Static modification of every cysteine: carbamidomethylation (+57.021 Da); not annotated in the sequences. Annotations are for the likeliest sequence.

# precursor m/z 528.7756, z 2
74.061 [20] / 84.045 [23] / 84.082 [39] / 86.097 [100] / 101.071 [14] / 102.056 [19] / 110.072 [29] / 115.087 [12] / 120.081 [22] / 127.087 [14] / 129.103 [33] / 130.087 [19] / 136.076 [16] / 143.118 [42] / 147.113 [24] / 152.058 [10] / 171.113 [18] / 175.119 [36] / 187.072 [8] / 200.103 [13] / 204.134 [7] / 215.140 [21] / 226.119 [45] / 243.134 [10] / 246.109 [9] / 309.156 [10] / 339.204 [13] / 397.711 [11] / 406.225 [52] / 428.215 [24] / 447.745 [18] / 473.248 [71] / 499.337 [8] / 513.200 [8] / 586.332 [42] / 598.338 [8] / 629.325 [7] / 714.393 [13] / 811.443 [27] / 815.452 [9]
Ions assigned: 175.119 -> y1 +R, 473.248 -> y4 +PSN, 586.332 -> y5 +L, 714.393 -> y6 +Q, 811.443 -> y7 +P, 406.225 -> y7²⁺, 246.109 -> b3 +SGT, 397.711 -> y7-NH3²⁺, 447.745 -> y8-H2O²⁺, 226.119 -> internal PQ, 339.204 -> internal PQL, 74.061 -> Imm-T, 84.045 -> Imm-Q-NH3, 86.097 -> Imm-L/I, 101.071 -> Imm-Q
Candidate: SGTPQLPSNR (prob. 99%)
Molecular formula: C43H73N15O16
Monoisotopic mass: 1055.5360 Da
Error: +0.6 ppm
Share of listed intensity explained: 53%
Protein match: Isoform 2 of Galectin-8 (LGALS8, O00214-2)
Position in protein: 178-187
Taxon: Homo sapiens
Neutral mass: 1055.537 Da
Residues whose order the peaks leave open: S1-T3, P7-N9

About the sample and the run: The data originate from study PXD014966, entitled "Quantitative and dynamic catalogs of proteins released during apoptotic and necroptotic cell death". organism=Homo sapiens. Conditions of this sample: treatment: vehicle (DMSO); time: 7 h; method: label-free. Digested with trypsin. The peptide ions were fragmented by HCD.